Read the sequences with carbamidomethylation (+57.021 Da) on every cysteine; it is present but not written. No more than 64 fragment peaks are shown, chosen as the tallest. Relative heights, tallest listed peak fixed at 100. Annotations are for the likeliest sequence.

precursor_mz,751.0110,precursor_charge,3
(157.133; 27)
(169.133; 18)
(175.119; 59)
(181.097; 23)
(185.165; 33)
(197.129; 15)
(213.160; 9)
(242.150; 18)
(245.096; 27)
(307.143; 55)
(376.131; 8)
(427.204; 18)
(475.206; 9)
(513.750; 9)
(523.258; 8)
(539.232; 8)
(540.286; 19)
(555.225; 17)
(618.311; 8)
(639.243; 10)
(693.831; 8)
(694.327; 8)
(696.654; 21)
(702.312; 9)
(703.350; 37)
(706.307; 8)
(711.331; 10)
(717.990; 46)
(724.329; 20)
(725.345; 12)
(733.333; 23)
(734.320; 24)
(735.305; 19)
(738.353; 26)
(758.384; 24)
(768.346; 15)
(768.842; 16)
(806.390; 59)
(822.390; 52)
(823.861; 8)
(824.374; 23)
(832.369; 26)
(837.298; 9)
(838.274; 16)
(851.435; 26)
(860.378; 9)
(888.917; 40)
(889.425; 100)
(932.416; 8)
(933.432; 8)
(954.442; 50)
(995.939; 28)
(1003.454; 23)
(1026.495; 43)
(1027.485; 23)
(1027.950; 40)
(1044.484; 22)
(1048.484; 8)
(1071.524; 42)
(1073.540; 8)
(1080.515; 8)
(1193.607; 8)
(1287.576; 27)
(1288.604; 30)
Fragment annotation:
y1 +R	175.12
y3 +HD	427.20
y4 +L	540.29
y5 +Y	703.35
y6 +W	889.43
y7 +H	1026.50
y7++	513.75
y11++	768.35
y12++ +Q	832.37
y13++ +L	888.92
y14++ +M	954.44
y15++ +M[Oxidation]	1027.95
y16+++ +P	717.99
b2 +VP	197.13
b4 +M[Oxidation]M	475.21
y4-NH3	523.26
y10-NH3++	702.31
y12-NH3++	823.86
a2	169.13
y11++ iso1	768.84
Sequences that fit:
1. VPM[Oxidation]MLQDQEHHWYLHDR (confidence 85%)
2. VPMM[Oxidation]LQDQEHHWYLHDR (confidence 15%)
Formula: C99H143N29O28S2; Precursor error: +0.6 ppm; Matched intensity: 40%; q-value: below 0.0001; Precursor neutral mass: 2250.011 Da

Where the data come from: The sample comes from Homo sapiens. The sample: material: depleted plasma; treatment: adalimumab; clinical group: axial spondyloarthritis, non-responder. Digestion enzyme: trypsin. Data were collected on Q Exactive HF.